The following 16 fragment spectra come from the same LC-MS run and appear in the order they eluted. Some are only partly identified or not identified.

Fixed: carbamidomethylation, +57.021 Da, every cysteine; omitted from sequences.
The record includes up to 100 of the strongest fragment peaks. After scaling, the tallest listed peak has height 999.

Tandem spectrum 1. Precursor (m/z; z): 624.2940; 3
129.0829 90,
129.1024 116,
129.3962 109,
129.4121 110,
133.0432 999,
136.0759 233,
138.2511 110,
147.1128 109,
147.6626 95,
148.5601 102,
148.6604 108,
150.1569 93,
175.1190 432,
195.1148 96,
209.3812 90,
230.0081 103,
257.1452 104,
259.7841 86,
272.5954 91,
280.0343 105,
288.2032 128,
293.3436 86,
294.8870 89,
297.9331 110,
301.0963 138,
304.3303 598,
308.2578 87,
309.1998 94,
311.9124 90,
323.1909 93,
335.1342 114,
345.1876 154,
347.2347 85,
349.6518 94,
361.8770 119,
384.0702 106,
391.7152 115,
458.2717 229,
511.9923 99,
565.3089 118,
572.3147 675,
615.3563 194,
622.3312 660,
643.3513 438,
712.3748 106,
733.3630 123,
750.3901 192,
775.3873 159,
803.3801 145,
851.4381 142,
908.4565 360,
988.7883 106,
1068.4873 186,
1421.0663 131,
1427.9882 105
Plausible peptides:
1. RSTINACCGTQGYNIR (0.99)
Molecular formula: C74H123N27O26S2 | Calculated mass: 1869.8574 Da | Backbone bonds with an ion: 12 of 15
Explained peaks: 133.0432 is imm(C(cam)), 136.0759 is imm(Y), 175.1190 is y_1, 288.2032 is y_2, 335.1342 is internal GYN, 345.1876 is b_3, 458.2717 is b_4, 565.3089 is y_4, 572.3147 is b_5, 615.3563 is a_6, 622.3312 is y_5, 643.3513 is b_6, 733.3630 is y_6-NH3, 750.3901 is y_6, 775.3873 is a_7, 803.3801 is b_7, 851.4381 is y_7, 908.4565 is y_8, 1068.4873 is y_9

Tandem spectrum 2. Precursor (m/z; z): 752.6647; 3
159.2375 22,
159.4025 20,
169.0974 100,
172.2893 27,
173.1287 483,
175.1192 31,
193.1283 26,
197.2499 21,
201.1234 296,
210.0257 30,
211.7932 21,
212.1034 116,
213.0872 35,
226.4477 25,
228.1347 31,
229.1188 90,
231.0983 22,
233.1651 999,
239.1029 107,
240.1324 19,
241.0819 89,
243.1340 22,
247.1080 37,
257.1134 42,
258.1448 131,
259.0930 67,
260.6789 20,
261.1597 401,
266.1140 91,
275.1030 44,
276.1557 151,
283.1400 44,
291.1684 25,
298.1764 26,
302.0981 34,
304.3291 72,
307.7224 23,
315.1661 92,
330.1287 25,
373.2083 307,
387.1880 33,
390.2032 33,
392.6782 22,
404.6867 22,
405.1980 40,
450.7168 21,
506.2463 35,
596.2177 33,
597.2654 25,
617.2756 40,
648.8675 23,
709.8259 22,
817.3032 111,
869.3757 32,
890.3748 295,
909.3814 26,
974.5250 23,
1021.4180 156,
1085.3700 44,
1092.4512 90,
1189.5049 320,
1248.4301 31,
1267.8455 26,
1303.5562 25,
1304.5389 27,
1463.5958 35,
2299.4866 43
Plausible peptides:
1. FLEEADDEASEREQTTEEK (0.90)
Molecular formula: C92H142N24O42 | Calculated mass: 2254.9713 Da | Backbone bonds with an ion: 6 of 18
Explained peaks: 233.1651 is a_2, 258.1448 is y_2-H2O, 261.1597 is b_2, 276.1557 is y_2, 302.0981 is internal ADD, 330.1287 is internal EEA, 387.1880 is y_3-H2O, 390.2032 is b_3, 405.1980 is y_3, 506.2463 is y_4, 709.8259 is y_12-H2O 2+, 869.3757 is y_15 2+

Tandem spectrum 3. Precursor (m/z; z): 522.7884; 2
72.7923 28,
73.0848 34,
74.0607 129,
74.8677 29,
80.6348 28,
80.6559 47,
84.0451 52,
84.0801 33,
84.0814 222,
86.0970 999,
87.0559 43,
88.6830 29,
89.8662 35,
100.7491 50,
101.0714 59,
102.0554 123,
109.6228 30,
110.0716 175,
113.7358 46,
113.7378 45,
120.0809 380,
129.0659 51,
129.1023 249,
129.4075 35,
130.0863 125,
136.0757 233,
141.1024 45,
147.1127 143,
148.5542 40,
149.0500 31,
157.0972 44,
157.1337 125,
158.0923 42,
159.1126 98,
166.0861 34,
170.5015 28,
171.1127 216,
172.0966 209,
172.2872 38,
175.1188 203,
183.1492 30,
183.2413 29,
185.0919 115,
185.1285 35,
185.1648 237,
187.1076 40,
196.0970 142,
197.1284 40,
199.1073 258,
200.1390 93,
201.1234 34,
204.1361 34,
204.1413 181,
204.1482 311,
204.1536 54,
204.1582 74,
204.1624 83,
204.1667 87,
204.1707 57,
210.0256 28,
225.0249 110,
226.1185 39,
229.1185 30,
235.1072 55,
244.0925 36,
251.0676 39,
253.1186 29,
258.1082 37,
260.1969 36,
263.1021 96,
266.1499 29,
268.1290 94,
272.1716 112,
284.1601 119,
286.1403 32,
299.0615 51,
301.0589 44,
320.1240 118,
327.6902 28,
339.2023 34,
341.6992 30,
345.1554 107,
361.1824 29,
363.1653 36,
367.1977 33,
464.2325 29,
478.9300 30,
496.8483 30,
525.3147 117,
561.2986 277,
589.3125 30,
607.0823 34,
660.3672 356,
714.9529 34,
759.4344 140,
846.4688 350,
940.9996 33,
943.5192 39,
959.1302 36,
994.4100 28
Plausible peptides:
1. TPSVVSLGER (0.99)
Molecular formula: C44H77N13O16 | Calculated mass: 1043.5611 Da | Backbone bonds with an ion: 7 of 9
Explained peaks: 74.0607 is a_1, 84.0451 is imm(E-H2O), 86.0970 is imm(L/I), 102.0554 is imm(E), 158.0923 is y_1-NH3, 171.1127 is a_2, 175.1188 is y_1, 199.1073 is b_2, 266.1499 is internal PSV-H2O, 268.1290 is b_3-H2O, 284.1601 is internal PSV, 286.1403 is b_3, 361.1824 is y_3, 367.1977 is b_4-H2O, 561.2986 is y_5, 660.3672 is y_6, 759.4344 is y_7, 846.4688 is y_8, 943.5192 is y_9

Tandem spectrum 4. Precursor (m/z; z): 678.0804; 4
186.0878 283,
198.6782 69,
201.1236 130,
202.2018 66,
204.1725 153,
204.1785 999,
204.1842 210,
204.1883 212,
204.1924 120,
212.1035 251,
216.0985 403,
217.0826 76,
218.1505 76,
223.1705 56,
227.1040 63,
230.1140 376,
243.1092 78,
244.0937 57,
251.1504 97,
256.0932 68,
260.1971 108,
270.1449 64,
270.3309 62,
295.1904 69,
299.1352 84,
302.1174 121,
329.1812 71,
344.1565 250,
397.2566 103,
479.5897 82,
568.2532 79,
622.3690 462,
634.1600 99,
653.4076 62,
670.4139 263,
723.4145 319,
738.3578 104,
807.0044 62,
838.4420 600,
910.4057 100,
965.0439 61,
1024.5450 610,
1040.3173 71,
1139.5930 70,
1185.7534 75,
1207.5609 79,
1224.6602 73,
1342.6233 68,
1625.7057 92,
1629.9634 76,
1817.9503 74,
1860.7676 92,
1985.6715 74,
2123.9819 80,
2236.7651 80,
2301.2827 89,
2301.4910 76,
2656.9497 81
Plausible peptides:
1. TGANPGFHEAVGDTMSLSVDTPQHLK (0.90)
Molecular formula: C116H181N33O40S | Calculated mass: 2708.2864 Da | Backbone bonds with an ion: 9 of 25
Explained peaks: 212.1035 is b_3-H2O, 230.1140 is b_3, 243.1092 is internal GAN, 260.1971 is y_2, 344.1565 is b_4, 397.2566 is y_3, 568.2532 is internal PGFHE, 622.3690 is y_5, 723.4145 is y_6, 838.4420 is y_7, 1024.5450 is y_9, 1224.6602 is y_11

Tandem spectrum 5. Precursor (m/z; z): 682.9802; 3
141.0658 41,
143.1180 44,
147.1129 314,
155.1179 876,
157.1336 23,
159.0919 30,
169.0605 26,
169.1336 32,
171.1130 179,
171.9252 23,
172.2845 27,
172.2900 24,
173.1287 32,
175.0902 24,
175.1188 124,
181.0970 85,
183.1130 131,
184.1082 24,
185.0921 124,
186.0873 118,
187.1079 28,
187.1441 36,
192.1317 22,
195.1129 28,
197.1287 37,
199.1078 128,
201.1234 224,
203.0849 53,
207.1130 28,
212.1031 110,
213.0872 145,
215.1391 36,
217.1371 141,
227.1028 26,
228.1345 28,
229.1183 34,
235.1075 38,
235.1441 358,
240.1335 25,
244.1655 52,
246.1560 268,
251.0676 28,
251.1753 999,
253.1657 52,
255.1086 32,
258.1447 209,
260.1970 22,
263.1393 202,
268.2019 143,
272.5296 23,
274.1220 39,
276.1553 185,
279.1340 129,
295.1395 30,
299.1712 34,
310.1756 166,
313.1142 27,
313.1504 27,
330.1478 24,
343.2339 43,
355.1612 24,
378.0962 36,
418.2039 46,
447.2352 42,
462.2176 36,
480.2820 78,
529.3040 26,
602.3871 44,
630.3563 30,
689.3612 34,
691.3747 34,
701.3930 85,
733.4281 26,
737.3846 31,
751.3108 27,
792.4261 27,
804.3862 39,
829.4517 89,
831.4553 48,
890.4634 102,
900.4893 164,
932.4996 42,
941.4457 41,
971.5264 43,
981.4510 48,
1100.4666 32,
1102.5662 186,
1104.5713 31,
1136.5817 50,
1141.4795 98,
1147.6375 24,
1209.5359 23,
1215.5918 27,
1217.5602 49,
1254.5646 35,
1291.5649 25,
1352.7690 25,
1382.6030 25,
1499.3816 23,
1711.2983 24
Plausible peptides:
1. LGQSDPTMFEHDLEHYK (0.90)
Molecular formula: C90H131N23O30S | Calculated mass: 2045.9153 Da | Backbone bonds with an ion: 9 of 16
Explained peaks: 143.1180 is a_2, 147.1129 is y_1, 171.1130 is b_2, 299.1712 is b_3, 310.1756 is y_2, 447.2352 is y_3, 462.2176 is y_7-H2O 2+, 689.3612 is y_5, 804.3862 is y_6, 941.4457 is y_7, 1217.5602 is y_9

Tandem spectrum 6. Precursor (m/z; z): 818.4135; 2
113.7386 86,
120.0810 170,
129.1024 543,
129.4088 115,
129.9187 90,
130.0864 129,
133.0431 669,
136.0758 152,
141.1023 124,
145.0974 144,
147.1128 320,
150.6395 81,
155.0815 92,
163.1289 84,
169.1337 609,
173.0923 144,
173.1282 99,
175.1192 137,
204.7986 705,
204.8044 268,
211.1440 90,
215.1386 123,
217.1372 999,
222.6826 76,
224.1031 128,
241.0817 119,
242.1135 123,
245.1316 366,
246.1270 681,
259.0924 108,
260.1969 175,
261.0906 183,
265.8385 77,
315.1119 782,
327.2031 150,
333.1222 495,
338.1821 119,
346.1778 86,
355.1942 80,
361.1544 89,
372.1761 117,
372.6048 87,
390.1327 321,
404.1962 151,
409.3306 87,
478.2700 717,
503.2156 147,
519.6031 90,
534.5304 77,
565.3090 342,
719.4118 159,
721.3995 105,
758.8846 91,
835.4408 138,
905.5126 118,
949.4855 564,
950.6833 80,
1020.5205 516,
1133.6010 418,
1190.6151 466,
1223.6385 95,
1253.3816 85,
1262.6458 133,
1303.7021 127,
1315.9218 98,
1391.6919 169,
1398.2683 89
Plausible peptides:
1. IMEELANNGVNIYR (0.99)
Molecular formula: C70H114N20O23S | Calculated mass: 1634.8086 Da | Backbone bonds with an ion: 10 of 13
Explained peaks: 136.0758 is imm(Y), 175.1192 is y_1, 217.1372 is a_2, 245.1316 is b_2, 327.2031 is internal VNI, 338.1821 is y_2, 346.1778 is a_3, 372.1761 is internal EEL, 390.1327 is internal MEE, 503.2156 is b_4, 565.3090 is y_4, 721.3995 is y_6, 835.4408 is y_7, 949.4855 is y_8, 1020.5205 is y_9, 1133.6010 is y_10, 1262.6458 is y_11, 1391.6919 is y_12

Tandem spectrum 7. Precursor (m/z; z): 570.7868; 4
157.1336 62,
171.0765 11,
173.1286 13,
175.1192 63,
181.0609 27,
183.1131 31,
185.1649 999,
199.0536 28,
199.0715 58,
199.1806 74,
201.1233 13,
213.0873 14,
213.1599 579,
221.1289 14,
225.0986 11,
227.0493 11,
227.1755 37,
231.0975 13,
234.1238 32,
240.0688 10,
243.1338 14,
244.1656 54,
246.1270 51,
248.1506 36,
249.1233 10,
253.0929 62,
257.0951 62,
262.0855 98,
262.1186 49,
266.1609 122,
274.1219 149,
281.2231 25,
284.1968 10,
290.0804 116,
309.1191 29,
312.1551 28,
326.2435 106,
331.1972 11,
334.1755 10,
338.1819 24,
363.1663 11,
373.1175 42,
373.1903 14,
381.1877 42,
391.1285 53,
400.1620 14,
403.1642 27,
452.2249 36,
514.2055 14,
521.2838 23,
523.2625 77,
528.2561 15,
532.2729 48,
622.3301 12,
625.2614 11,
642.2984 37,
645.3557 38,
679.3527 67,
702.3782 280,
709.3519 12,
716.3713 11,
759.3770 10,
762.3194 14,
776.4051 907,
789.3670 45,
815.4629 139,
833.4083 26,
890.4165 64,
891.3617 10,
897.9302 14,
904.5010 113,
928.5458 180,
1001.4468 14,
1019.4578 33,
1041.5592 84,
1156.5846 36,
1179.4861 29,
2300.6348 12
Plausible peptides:
1. IVLCETFNFDHKPGVANYR (0.99)
Molecular formula: C103H154N28O29S | Calculated mass: 2279.1157 Da | Backbone bonds with an ion: 16 of 18
Explained peaks: 175.1192 is y_1, 185.1649 is a_2, 213.0873 is internal ET-H2O, 213.1599 is b_2, 221.1289 is internal TF-CO, 225.0986 is internal DH-CO, 231.0975 is internal ET, 234.1238 is internal FN-CO, 246.1270 is internal LC-CO, 249.1233 is internal TF, 253.0929 is internal DH, 262.0855 is internal CE-CO, 262.1186 is internal FN, 266.1609 is internal HK, 274.1219 is internal LC, 290.0804 is internal CE, 326.2435 is b_3, 338.1819 is y_2, 363.1663 is internal TFN, 373.1175 is internal CET-H2O, 373.1903 is internal VLC, 381.1877 is internal DHK, 391.1285 is internal CET, 400.1620 is internal FDH, 403.1642 is internal LCE, 452.2249 is y_3, 514.2055 is internal NFDH, 521.2838 is y_9 2+, 523.2625 is y_4, 528.2561 is internal FDHK, 622.3301 is y_5, 679.3527 is y_6, 709.3519 is y_12 2+, 716.3713 is b_6, 759.3770 is y_7-NH3, 776.4051 is y_7, 833.4083 is y_14 2+, 897.9302 is y_15 2+, 904.5010 is y_8, 1041.5592 is y_9, 1156.5846 is y_10

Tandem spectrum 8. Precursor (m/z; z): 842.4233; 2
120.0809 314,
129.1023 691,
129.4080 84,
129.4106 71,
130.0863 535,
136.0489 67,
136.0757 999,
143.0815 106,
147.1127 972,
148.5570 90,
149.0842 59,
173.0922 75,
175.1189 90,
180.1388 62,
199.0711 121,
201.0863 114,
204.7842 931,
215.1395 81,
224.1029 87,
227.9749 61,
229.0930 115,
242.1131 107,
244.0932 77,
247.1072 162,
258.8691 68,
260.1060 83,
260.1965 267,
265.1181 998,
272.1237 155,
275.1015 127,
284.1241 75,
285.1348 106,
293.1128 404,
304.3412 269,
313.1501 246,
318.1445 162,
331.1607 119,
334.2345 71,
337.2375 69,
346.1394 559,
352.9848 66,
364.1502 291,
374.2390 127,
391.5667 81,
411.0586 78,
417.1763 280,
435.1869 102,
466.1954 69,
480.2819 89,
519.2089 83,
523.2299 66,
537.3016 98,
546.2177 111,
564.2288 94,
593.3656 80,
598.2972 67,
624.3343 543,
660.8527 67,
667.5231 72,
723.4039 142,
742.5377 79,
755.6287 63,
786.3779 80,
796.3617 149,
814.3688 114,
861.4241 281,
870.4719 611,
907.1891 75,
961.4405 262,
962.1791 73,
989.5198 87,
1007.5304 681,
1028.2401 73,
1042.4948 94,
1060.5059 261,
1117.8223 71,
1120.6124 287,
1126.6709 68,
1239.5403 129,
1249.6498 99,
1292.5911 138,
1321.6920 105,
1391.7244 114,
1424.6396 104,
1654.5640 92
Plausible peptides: not identified

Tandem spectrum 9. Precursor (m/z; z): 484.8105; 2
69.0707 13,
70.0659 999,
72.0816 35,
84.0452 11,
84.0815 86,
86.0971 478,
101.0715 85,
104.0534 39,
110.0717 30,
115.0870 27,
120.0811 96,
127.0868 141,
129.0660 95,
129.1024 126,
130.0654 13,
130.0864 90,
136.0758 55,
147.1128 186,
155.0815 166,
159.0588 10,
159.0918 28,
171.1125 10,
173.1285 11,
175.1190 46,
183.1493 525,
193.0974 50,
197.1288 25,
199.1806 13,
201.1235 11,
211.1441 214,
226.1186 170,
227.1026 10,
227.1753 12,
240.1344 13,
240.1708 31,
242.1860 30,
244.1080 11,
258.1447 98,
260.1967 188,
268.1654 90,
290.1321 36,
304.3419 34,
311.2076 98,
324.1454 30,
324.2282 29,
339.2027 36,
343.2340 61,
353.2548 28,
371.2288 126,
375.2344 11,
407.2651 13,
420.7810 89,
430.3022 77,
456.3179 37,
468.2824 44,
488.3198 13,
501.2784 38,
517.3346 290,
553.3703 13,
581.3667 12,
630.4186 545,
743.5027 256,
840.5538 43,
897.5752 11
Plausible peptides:
1. QPLIEKLK (0.99)
Molecular formula: C45H81N11O12 | Calculated mass: 967.6066 Da | Backbone bonds with an ion: 6 of 7
Explained peaks: 70.0659 is imm(P), 84.0452 is imm(E-H2O), 84.0815 is imm(K-NH3), 86.0971 is imm(L/I), 101.0715 is a_1, 129.1024 is y_1-H2O, 130.0864 is y_1-NH3, 147.1128 is y_1, 183.1493 is internal PL-CO, 199.1806 is internal LI-CO, 211.1441 is internal PL, 226.1186 is b_2, 227.1753 is internal LI, 240.1344 is internal EK-H2O, 242.1860 is y_2-H2O, 258.1447 is internal EK, 260.1967 is y_2, 311.2076 is a_3, 324.2282 is internal PLI, 339.2027 is b_3, 371.2288 is internal IEK, 420.7810 is y_7 2+, 517.3346 is y_4, 581.3667 is internal PLIEK, 630.4186 is y_5, 743.5027 is y_6, 840.5538 is y_7

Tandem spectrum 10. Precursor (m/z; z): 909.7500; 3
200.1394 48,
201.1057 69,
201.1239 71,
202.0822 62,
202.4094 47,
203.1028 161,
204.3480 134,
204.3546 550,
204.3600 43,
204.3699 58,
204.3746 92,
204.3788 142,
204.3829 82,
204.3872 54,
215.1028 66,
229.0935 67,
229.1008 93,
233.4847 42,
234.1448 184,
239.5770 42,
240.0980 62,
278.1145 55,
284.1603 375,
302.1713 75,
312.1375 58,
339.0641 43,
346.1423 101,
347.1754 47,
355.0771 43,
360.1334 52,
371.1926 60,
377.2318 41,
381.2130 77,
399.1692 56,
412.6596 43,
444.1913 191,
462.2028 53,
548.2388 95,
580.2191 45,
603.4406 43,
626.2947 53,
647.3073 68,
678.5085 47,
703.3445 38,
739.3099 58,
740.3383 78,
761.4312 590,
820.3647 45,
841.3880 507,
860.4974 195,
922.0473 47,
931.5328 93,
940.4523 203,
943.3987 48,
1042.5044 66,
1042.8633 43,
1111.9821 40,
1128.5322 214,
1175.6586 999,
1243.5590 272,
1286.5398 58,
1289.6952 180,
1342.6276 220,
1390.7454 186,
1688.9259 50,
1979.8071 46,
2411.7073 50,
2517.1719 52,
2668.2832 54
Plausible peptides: no peptide assigned

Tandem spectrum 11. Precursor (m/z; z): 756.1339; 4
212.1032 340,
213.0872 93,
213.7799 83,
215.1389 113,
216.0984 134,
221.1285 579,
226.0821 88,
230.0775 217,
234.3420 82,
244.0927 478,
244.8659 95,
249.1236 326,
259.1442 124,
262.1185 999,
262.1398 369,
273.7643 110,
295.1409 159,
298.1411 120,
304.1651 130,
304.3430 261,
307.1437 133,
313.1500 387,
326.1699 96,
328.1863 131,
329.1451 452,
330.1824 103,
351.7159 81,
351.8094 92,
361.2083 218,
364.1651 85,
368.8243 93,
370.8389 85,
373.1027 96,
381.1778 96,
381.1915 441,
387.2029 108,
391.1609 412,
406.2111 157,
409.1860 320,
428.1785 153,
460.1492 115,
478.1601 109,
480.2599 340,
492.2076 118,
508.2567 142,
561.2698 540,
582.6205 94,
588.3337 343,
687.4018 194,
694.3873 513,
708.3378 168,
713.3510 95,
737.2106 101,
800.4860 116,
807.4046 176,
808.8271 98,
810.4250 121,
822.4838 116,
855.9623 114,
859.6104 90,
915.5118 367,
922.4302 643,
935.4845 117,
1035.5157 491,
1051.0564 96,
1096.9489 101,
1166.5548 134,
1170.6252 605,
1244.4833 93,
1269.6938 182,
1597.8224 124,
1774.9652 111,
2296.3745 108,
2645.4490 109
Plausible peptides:
1. GFGFVTFQDPNTINDVVSFNKPHVVDK (0.90)
Molecular formula: C139H205N35O41 | Calculated mass: 3020.5032 Da | Backbone bonds with an ion: 11 of 26
Explained peaks: 262.1185 is b_3, 262.1398 is y_2, 295.1409 is internal PNT-H2O, 304.1651 is internal GFV, 313.1500 is internal PNT, 329.1451 is internal NDV, 361.2083 is y_3, 381.1915 is a_4, 391.1609 is internal FQD, 409.1860 is b_4, 428.1785 is internal DPNT, 480.2599 is a_5, 492.2076 is internal TFQD, 508.2567 is b_5, 694.3873 is y_6, 822.4838 is y_7, 855.9623 is y_15 2+, 1170.6252 is y_10, 1269.6938 is y_11, 1597.8224 is y_14
Probably mixed in: KFTIDSLETENADLVAQIEK/3 at m/z 755.39, with 588.3337 is y_5, 687.4018 is y_6, 800.4860 is y_7, 915.5118 is y_8

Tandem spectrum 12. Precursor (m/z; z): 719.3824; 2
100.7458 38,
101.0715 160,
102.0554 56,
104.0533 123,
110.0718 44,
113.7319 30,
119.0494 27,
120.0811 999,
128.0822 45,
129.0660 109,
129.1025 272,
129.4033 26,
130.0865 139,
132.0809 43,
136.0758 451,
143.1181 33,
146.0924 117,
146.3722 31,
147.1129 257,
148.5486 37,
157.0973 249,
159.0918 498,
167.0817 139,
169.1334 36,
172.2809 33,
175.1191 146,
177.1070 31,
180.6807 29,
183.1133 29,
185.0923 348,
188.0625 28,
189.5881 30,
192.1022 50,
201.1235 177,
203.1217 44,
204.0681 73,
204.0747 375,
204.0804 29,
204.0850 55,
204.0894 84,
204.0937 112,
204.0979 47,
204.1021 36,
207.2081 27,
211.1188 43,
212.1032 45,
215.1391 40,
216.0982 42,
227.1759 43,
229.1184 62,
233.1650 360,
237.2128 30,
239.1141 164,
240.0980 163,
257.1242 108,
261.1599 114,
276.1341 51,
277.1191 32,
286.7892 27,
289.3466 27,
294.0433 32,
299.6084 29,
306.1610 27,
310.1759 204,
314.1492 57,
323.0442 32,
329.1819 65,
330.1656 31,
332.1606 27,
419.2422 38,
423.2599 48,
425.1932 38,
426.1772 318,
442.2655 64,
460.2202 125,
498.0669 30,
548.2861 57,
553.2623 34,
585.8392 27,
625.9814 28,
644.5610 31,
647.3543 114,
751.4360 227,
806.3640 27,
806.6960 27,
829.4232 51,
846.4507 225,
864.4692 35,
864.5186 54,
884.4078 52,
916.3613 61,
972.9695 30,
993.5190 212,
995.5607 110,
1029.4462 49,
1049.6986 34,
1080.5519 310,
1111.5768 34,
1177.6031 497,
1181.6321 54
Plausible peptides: none found

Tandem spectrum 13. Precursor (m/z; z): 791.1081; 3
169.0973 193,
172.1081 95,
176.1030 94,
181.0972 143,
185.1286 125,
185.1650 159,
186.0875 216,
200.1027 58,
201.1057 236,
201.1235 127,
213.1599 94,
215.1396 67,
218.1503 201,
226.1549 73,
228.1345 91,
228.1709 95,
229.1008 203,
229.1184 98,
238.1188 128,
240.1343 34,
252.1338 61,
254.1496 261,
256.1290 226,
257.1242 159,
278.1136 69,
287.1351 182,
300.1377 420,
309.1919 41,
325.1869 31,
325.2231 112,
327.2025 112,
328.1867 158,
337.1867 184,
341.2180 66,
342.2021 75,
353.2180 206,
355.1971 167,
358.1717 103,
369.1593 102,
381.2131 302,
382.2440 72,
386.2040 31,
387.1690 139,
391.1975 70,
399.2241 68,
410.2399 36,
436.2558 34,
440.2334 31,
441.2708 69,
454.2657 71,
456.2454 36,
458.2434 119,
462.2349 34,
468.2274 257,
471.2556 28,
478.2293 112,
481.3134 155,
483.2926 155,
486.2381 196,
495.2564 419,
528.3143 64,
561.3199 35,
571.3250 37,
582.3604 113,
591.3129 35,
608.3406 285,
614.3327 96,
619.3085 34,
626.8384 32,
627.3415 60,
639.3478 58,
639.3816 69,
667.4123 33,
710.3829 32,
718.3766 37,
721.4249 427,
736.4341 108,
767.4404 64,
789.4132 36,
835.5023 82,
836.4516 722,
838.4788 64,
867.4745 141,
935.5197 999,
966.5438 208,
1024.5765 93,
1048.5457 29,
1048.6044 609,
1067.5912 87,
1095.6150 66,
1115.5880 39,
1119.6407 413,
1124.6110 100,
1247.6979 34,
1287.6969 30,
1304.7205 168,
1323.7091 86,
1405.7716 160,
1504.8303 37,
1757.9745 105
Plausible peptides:
1. MPASVKPGVVTGQALVDLLNYAK (0.99)
Molecular formula: C107H179N27O31S | Calculated mass: 2370.2981 Da | Backbone bonds with an ion: 18 of 22
Explained peaks: 169.0973 is internal PA, 172.1081 is internal QA-CO, 185.1286 is internal AL, 185.1650 is internal LV-CO, 186.0875 is internal GQ, 200.1027 is internal QA, 201.1057 is a_2, 201.1235 is y_2-NH3, 213.1599 is internal LV, 218.1503 is y_2, 226.1549 is internal KP, 228.1345 is internal LN, 228.1709 is internal VK, 229.1008 is b_2, 229.1184 is internal DL, 238.1188 is internal PAS-H2O, 254.1496 is internal PGV, 256.1290 is internal PAS, 257.1242 is internal GQA, 278.1136 is internal NY, 287.1351 is internal TGQ, 300.1377 is b_3, 325.2231 is internal VKP, 328.1867 is internal LVD, 341.2180 is internal LLN, 342.2021 is internal DLL, 353.2180 is internal PGVV, 355.1971 is internal PASV, 358.1717 is internal TGQA, 369.1593 is b_4-H2O, 381.2131 is y_3, 382.2440 is internal VKPG, 386.2040 is internal VTGQ, 387.1690 is b_4, 391.1975 is internal LNY, 399.2241 is internal ALVD, 441.2708 is internal LVDL, 454.2657 is internal PGVVT, 456.2454 is internal DLLN, 458.2434 is a_5, 462.2349 is internal LNYA, 468.2274 is b_5-H2O, 478.2293 is y_4-NH3, 483.2926 is internal PASVK, 486.2381 is b_5, 495.2564 is y_4, 591.3129 is y_5-NH3, 608.3406 is y_5, 614.3327 is b_6, 626.8384 is b_13 2+, 710.3829 is b_15-NH3 2+, 721.4249 is y_6, 836.4516 is y_7, 867.4745 is b_9, 935.5197 is y_8, 966.5438 is b_10, 1048.6044 is y_9, 1067.5912 is b_11, 1119.6407 is y_10, 1124.6110 is b_12, 1247.6979 is y_11, 1287.6969 is y_12-NH3, 1304.7205 is y_12, 1323.7091 is b_14, 1405.7716 is y_13, 1504.8303 is y_14, 1757.9745 is y_17

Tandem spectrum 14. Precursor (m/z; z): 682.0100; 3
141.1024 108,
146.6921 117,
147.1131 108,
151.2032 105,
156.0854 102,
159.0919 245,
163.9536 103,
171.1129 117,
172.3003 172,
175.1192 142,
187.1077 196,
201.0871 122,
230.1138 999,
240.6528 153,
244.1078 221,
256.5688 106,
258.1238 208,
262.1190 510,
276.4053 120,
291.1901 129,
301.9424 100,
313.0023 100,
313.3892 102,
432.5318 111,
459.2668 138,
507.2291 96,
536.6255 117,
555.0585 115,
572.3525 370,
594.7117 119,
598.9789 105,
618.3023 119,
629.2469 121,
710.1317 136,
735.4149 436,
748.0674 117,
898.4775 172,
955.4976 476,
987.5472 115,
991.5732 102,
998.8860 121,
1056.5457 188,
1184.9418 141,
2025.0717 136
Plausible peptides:
1. FNVWALCPTGYYLNGLR (0.99)
Molecular formula: C96H138N24O24S | Calculated mass: 2043.0037 Da | Backbone bonds with an ion: 9 of 16
Explained peaks: 159.0919 is imm(W), 175.1192 is y_1, 244.1078 is b_2-H2O, 262.1190 is b_2, 459.2668 is y_4, 572.3525 is y_5, 618.3023 is b_5, 735.4149 is y_6, 898.4775 is y_7, 955.4976 is y_8, 1056.5457 is y_9

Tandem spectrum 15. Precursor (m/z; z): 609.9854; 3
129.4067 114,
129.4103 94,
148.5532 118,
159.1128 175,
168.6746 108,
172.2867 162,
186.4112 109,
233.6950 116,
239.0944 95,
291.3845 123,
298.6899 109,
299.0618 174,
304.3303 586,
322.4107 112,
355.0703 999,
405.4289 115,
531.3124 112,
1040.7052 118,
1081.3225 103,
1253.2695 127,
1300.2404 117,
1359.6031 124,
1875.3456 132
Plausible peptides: none found

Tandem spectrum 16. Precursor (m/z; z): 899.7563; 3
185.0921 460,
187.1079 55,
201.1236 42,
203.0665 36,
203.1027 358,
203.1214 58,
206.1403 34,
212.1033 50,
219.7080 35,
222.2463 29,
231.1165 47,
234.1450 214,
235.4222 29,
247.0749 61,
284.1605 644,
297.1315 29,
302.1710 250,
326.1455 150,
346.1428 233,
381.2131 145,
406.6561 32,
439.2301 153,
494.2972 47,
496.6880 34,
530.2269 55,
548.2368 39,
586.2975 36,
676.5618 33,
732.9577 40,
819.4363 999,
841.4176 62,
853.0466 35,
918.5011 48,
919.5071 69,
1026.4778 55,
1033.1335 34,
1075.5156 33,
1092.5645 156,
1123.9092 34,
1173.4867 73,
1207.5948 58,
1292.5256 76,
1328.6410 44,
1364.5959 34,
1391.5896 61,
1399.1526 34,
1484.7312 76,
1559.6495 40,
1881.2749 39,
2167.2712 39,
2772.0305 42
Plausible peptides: no reliable match

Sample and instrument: Protease: trypsin. Spectra from Q Exactive.